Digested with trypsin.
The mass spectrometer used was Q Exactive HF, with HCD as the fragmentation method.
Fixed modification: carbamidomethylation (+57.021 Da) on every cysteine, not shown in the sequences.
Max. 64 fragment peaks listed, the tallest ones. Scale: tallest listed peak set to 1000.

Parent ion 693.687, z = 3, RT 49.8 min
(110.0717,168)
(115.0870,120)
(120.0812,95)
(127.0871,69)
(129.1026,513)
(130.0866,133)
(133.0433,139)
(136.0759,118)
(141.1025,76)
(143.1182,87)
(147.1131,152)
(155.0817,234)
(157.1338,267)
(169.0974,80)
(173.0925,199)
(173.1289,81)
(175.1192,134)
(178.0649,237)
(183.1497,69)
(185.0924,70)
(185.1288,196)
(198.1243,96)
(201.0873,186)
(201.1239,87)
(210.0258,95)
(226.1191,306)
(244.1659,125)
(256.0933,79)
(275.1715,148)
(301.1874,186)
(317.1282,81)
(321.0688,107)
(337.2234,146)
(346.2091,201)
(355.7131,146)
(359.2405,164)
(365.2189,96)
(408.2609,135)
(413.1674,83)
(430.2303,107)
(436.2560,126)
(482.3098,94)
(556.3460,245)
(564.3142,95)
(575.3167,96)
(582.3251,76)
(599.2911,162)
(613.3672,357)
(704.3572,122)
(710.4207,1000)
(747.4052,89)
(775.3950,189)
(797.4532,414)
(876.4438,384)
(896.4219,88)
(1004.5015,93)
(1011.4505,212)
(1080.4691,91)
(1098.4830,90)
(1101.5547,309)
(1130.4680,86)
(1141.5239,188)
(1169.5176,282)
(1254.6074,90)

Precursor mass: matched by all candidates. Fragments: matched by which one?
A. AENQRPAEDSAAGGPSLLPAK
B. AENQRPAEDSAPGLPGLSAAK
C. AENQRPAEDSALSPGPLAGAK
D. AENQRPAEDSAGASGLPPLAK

Answer: C
The b and y ions that match come to 8 for A, 8 for B, 15 for C and 8 for D.

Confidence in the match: 99%
Fragment matches:
y1-H2O: 129.1026
y1-NH3: 130.0866
y1: 147.1131
a2: 173.0925
b2: 201.0873
y2-NH3: 201.1239
y3: 275.1715
y4: 346.2091
y8(2+): 355.7131
internal PGPL: 365.2189
internal PAED: 413.1674
internal PGPLA: 436.2560
y6: 556.3460
b5: 599.2911
y7: 613.3672
y8: 710.4207
y9: 797.4532
b8: 896.4219
y20(2+): 1004.5015
b9: 1011.4505
b10-H2O: 1080.4691
b10: 1098.4830
a11: 1141.5239
b11: 1169.5176